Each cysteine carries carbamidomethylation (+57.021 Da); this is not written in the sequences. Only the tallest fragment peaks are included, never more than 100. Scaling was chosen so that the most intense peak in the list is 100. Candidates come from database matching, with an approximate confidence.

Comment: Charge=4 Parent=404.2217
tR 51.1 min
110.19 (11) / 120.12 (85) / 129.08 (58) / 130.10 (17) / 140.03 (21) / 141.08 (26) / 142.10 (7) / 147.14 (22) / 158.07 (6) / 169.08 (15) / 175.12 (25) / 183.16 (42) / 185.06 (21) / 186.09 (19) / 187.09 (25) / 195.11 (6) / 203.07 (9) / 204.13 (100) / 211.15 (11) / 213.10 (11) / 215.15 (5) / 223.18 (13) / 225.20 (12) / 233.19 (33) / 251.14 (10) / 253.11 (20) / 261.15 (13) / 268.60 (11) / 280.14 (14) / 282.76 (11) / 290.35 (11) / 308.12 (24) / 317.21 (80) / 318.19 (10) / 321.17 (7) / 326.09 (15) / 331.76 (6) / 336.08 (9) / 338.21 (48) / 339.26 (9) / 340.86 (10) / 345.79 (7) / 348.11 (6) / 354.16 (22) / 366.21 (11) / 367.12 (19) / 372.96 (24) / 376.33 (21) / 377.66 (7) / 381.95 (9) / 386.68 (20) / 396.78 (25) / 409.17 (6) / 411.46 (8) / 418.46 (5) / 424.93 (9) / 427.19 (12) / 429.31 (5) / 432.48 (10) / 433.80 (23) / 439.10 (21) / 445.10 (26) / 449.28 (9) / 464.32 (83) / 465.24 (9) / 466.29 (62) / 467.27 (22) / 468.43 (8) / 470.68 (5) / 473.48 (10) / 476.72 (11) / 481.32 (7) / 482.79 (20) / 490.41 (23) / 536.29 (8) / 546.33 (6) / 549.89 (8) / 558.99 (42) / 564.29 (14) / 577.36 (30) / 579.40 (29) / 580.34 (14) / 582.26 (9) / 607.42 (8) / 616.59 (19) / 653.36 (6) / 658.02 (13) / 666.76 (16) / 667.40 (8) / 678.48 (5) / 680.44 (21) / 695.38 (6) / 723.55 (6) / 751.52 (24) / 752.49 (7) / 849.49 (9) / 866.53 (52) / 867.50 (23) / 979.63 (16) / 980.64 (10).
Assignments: {"110.19": "H immonium", "158.07": "y1-NH3", "169.08": "b2", "175.12": "y1", "290.35": "y4(2+)", "321.17": "y2-NH3", "338.21": "y2", "340.86": "y5(2+)", "432.48": "b8(2+)", "433.80": "y7(2+)", "449.28": "y3-NH3", "466.29": "y3", "467.27": "y3 M+1", "490.41": "y8(2+)", "549.89": "y9-H2O(2+)", "558.99": "y9(2+)", "579.40": "y4", "580.34": "y4 M+1", "616.59": "y10(2+)", "680.44": "y5", "723.55": "y12(2+)", "751.52": "y6", "752.49": "y6 M+1", "866.53": "y7", "867.50": "y7 M+1", "979.63": "y8", "980.64": "y8 M+1"}
Proposed sequence: APLTDHIDATLKYR (0.99)
Mods: none | Chemical formula: C72H116N20O22 | Calculated monoisotopic mass: 1612.8573 Da | Bond coverage: 11 of 13 | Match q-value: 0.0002 | Stretches of unproven order: A1-P2, L3-T4

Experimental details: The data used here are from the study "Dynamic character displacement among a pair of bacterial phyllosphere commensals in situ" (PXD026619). Species in the dataset: Rhizobium sp. Leaf68 and Sphingomonas sp. Leaf257. Protease used: trypsin. Instrument used: Orbitrap Fusion. Fragmentation used: HCD. Fragments were measured at unit resolution, so match them within 0.5 m/z.